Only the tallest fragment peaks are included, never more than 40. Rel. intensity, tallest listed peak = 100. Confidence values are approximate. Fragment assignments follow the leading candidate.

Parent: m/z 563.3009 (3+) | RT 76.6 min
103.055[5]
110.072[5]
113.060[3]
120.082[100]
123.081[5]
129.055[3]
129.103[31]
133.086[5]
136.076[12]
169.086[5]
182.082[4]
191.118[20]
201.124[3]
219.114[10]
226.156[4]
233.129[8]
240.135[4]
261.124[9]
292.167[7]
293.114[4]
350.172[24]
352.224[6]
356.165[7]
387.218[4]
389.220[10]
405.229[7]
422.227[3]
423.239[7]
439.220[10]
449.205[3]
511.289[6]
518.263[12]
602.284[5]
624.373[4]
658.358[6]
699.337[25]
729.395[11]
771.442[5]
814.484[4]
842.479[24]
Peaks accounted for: Imm-F (120.082) | y5+ (699.337) | b8+ (842.479) | y5++ (350.172) | a2+ (191.118) | PYKE internal (518.263) | Imm-Y (136.076) | b7+ (729.395) | b2+ (219.114) | y3+ (439.220) | b4+ (389.220) | PY internal (261.124) | PY-CO internal (233.129) | YK internal (292.167) | y4+ (602.284) | a8+ (814.484) | PK internal (226.156) | y2-H2O+ (293.114) | y1+ (182.082)
Candidate peptides: {"AFLGPKDLFPYKEY": "99%"}
Mass error: +9.0 ppm | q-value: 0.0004

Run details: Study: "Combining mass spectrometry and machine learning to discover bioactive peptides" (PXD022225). The origin of the sample is Mus musculus. Sample conditions: material: brain; strain: C57BL/KS; genotype: Lepr db/+; health: lean control; time: age 15 weeks. Prep note: protease digestion skipped. Note that fragmentation was by HCD.